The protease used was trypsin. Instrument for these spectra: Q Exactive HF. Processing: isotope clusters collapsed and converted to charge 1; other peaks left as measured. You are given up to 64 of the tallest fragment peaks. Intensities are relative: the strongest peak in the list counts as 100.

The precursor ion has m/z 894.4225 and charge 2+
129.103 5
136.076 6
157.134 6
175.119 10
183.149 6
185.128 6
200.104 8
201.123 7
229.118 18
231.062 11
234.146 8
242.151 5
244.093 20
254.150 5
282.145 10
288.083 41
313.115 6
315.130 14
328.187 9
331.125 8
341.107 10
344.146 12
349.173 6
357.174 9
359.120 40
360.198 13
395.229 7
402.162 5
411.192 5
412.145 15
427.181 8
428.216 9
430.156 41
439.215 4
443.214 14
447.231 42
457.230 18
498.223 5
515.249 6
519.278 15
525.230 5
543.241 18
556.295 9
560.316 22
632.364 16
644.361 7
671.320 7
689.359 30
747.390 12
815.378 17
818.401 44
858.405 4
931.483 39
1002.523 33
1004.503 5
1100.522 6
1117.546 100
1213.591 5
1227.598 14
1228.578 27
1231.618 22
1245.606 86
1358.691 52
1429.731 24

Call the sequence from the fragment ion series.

Precursor: m/z 894.4225; charge: 2+; neutral mass: 1786.830 Da.

y ladder from the C-terminus, baseline water + proton = 19.018:
y1 175.119: +156.101 = R
y3 360.198: +185.079 = a gap that may be A + N, or G + Q (this step gives no order)
y4 447.231: +87.033 = S
y5 560.316: +113.085 = L/I
y6 689.359: +129.043 = E
y7 818.401: +129.042 = E
y8 931.483: +113.082 = L/I
y9 1002.523: +71.040 = A
y10 1117.546: +115.023 = D
y11 1245.606: +128.060 = Q
y12 1358.691: +113.085 = L/I
y13 1429.731: +71.040 = A
Intact peptide (MH+) less the final y ion: 358.11 = residues not identified by this step

b series (read from the N-terminus; start 1.007, a proton):
b2 231.062: +230.055 = possibly D + D
b3 288.083: +57.021 = G
b4 359.120: +71.037 = A
b5 430.156: +71.036 = A
b6 543.241: +113.085 = L/I

That gives <230.055>GAALQDALEELS<185.079>R; these steps do not settle the rest. Read L as L or I.

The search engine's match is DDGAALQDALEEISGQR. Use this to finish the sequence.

DD weighs 230.054, for the gap of 230.055.
GQ weighs 185.080, for the gap of 185.079.
The peptide's calculated mass is 1786.833 Da.

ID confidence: 99%
Matched peaks: [(175.12, "y(1)+"), (360.20, "y(3)+"), (447.23, "y(4)+"), (560.32, "y(5)+"), (689.36, "y(6)+"), (818.40, "y(7)+"), (931.48, "y(8)+"), (1002.52, "y(9)+"), (1117.55, "y(10)+"), (1245.61, "y(11)+"), (1358.69, "y(12)+"), (1429.73, "y(13)+"), (231.06, "b(2)+"), (288.08, "b(3)+"), (359.12, "b(4)+"), (430.16, "b(5)+"), (543.24, "b(6)+"), (1100.52, "y(10)-NH3+"), (1227.60, "y(11)-H2O+"), (1228.58, "y(11)-NH3+"), (341.11, "b(4)-H2O+"), (412.15, "b(5)-H2O+"), (525.23, "b(6)-H2O+"), (331.13, "a(4)+"), (402.16, "a(5)+"), (515.25, "a(6)+"), (157.13, "int AL-CO"), (185.13, "int AL"), (200.10, "int GAA"), (201.12, "int IS"), (242.15, "int LQ"), (244.09, "int QD"), (315.13, "int QDA"), (357.17, "int LQD"), (428.22, "int ALQD"), (443.21, "int ALEE")]